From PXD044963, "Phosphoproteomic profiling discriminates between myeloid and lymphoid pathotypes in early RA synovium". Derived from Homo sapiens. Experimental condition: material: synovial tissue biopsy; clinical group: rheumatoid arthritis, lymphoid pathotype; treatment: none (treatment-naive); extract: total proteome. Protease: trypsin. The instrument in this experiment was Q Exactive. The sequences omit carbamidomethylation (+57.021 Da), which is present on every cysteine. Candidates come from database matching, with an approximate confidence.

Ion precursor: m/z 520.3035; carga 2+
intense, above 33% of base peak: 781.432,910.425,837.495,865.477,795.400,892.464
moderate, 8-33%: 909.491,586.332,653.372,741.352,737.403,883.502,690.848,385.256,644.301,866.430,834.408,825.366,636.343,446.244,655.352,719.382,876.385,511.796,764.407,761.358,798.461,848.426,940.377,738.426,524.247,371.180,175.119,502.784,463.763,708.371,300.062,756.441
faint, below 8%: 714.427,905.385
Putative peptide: LQQERPIR
Conf.: almost certain, 98%
Close rivals: none in contention
Monoisotopic mass: 1038.5934 Da
Explained intensity: 27%
Bonds covered: 4 of 7
From protein: Fibrinogen beta chain (FGB, P02675)
Peptide ends: one end was not made by the enzyme
Order taken from the database: Q3-R5, P6-I7
Assignments:
- 175.119: y1
- 385.256: y3
- 463.763: y7^2+
- 511.796: p-NH3^2+
- 653.372: y5-NH3
- 655.352: b5
- 781.432: y6-NH3
- 798.461: y6
- 909.491: y7-NH3